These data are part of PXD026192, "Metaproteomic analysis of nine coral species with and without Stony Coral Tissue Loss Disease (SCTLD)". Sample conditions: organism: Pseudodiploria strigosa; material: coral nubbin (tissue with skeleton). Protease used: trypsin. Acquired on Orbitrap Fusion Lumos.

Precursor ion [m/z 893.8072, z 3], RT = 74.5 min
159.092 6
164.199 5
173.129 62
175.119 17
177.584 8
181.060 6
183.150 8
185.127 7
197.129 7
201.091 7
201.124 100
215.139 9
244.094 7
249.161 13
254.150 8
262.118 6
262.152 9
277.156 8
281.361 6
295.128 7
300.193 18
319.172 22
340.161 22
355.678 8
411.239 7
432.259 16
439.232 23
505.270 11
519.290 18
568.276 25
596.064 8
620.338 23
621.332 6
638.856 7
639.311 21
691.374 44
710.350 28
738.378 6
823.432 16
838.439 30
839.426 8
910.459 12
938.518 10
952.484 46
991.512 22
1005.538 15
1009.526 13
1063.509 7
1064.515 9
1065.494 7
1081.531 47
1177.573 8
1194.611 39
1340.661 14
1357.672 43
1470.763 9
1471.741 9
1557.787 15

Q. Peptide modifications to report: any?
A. None.

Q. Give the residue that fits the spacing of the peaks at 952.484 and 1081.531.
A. The residue matching the gap of 129.047 is glutamate (E), residue mass 129.043.

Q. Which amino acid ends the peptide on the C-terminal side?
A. Arginine [R].

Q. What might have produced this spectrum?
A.
  TVVPGGGAVEAALSIYLENFATSLGSR | secure

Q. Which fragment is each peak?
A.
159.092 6 none
164.199 5 none
173.129 62 a2+
175.119 17 y1+
177.584 8 none
181.060 6 none
183.150 8 none
185.127 7 AL internal
197.129 7 VP internal
201.091 7 none
201.124 100 b2+
215.139 9 none
244.094 7 EN internal
249.161 13 IY-CO internal
254.150 8 VPG internal
262.118 6 NF internal
262.152 9 y2+
277.156 8 IY internal
281.361 6 none
295.128 7 none
300.193 18 b3+
319.172 22 y3+
340.161 22 PGGGA internal
355.678 8 none
411.239 7 none
432.259 16 y4+
439.232 23 PGGGAV internal
505.270 11 none
519.290 18 y5+
568.276 25 none
596.064 8 none
620.338 23 y6+
621.332 6 b8-H2O+
638.856 7 none
639.311 21 none
691.374 44 y7+
710.350 28 none
738.378 6 none
823.432 16 none
838.439 30 y8+
839.426 8 none
910.459 12 none
938.518 10 none
952.484 46 y9+
991.512 22 b12-H2O+
1005.538 15 none
1009.526 13 b12+
1063.509 7 y10-H2O+
1064.515 9 y10-H2O+ iso1
1065.494 7 none
1081.531 47 y10+
1177.573 8 y11-NH3+
1194.611 39 y11+
1340.661 14 y12-NH3+
1357.672 43 y12+
1470.763 9 y13+
1471.741 9 none
1557.787 15 y14+

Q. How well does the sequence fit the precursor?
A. Expected m/z 893.8045; deviation +3.1 ppm.

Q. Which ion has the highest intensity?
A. The peak at m/z 201.124 is the ion b2+, which here means the first 2 residues (TV), charge 1+.

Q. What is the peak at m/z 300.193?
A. The peak at m/z 300.193 is b3+: the first 3 residues (TVV), charge 1+.